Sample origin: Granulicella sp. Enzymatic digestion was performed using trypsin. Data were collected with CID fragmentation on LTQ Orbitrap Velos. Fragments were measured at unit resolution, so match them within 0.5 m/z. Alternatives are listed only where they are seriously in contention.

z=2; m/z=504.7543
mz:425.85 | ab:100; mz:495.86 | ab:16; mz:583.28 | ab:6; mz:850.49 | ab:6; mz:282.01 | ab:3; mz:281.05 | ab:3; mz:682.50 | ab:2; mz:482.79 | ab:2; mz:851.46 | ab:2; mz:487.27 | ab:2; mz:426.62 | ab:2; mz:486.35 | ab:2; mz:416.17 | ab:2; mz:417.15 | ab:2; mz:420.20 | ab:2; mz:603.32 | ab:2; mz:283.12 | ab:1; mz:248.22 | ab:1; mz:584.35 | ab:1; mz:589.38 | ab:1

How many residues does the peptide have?
Residue count: 10.

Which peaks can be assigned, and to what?
m/z 425.85: y8++
m/z 495.86: parent-H2O++
m/z 583.28: y5
m/z 850.49: y8
m/z 682.50: y6
m/z 851.46: y8 13C
m/z 420.20: y4
m/z 248.22: y2
m/z 584.35: y5 13C
m/z 589.38: b6

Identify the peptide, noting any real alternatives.
GTPAVYGDTK
Confidence: confident
Lower-ranked matches: none

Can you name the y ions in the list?
y2, y4, y5, y6 and y8.

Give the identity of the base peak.
m/z 425.85 is labelled y8++, which refers to the last 8 residues (PAVYGDTK), charge 2+.